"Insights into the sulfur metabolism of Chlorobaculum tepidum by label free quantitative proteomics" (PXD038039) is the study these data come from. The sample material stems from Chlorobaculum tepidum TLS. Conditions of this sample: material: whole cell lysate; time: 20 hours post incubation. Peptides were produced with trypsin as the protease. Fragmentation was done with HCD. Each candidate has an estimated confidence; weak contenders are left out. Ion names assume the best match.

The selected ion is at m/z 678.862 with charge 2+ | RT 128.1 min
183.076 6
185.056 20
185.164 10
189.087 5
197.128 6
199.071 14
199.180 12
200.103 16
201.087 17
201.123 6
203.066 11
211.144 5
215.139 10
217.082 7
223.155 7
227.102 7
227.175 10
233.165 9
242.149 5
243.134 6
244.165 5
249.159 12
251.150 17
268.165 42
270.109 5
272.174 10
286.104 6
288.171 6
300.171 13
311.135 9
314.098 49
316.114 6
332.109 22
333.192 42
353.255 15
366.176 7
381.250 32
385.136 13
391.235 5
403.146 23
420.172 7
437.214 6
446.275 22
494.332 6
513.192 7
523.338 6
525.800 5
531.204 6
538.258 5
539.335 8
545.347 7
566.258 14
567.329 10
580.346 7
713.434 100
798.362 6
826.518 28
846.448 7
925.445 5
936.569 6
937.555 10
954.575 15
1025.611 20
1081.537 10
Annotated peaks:
183.076: int. EA-H2O
185.056: b2-H2O
189.087: int. SE-CO
199.071: int. SE-H2O
200.103: int. AQ
201.087: int. EA
203.066: b2
211.144: int. IP
217.082: int. SE
242.149: int. QI
268.165: int. PAV
272.174: int. IW-CO
300.171: int. IW
314.098: b3-H2O
332.109: b3
333.192: y2
381.250: int. IPAV
385.136: b4-H2O
403.146: b4
446.275: y3
513.192: b5-H2O
531.204: b5
545.347: y4
567.329: int. PAVIW
713.434: y6
826.518: y7
937.555: y8-NH3
954.575: y8
1025.611: y9
Top candidate: DSEAQIPAVIWK [almost certain, 99%]
Calculated mass: 1355.7085 Da; Share of listed intensity explained: 68%; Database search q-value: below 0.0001; Precursor neutral mass: 1355.709 Da; Order taken from the database: D1-S2, P7-A8, W11-K12